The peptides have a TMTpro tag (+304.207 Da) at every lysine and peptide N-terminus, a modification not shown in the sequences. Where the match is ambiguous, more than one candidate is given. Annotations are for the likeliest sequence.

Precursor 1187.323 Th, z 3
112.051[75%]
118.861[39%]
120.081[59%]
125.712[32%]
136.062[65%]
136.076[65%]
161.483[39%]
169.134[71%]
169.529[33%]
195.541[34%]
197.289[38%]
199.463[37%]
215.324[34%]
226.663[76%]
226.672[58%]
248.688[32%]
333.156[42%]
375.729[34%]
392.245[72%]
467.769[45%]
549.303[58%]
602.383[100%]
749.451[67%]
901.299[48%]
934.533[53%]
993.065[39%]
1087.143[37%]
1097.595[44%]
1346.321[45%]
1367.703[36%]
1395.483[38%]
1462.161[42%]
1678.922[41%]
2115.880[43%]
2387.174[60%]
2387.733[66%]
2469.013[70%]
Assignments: 120.081 is Imm-F | 136.076 is Imm-Y | 333.156 is int FGQ | 392.245 is b1 | 602.383 is b3 | 749.451 is b4 | 934.533 is b6 | 1097.595 is b7
Candidate peptides:
1. SPLFGQYFVLENPGTIKVGDPVYLLGQ | weak

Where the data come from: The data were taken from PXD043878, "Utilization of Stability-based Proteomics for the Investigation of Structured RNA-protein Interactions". Sample organism: Homo sapiens. Recorded for this sample: strain: LNCaP; material: nuclear lysate. Proteolysis was carried out with trypsin. Run on Orbitrap Exploris 480, fragmented with HCD.